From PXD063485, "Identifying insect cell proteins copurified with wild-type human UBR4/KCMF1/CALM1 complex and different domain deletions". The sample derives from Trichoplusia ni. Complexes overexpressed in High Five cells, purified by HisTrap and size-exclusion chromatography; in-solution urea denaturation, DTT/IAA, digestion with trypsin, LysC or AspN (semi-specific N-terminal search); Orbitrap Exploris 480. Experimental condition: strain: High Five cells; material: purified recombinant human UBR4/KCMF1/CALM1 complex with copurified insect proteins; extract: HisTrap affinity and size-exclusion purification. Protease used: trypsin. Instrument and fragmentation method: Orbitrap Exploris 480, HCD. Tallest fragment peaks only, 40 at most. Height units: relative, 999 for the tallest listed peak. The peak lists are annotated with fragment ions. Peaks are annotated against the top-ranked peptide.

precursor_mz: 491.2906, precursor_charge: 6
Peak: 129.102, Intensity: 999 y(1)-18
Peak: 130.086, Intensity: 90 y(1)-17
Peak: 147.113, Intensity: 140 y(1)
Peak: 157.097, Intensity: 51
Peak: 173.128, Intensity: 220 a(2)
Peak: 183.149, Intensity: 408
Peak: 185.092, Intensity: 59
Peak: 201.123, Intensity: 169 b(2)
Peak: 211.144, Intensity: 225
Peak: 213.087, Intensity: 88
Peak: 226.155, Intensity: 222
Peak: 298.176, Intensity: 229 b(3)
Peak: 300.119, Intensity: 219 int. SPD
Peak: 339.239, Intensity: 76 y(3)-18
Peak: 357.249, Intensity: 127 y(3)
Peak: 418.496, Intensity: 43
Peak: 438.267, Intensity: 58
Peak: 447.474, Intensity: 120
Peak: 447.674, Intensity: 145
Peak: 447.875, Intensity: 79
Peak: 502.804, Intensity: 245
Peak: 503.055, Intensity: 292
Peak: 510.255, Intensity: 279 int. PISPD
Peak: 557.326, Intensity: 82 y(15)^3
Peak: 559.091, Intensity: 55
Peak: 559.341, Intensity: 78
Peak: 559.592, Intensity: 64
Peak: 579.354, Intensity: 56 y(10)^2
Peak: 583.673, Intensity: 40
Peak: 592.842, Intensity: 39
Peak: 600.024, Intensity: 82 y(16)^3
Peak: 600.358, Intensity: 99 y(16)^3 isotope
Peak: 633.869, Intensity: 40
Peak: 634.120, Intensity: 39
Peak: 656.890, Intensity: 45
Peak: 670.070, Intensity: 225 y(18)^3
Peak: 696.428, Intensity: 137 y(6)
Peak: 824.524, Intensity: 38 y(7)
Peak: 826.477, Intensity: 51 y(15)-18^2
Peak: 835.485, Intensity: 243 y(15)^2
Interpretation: LSPISPDPKPIKPETGKPHVKPIEPIK, probability 90%
Precursor error: -0.2 ppm | Bonds covered: 10 of 26 | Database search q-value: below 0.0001 | Measured neutral mass: 2941.700 Da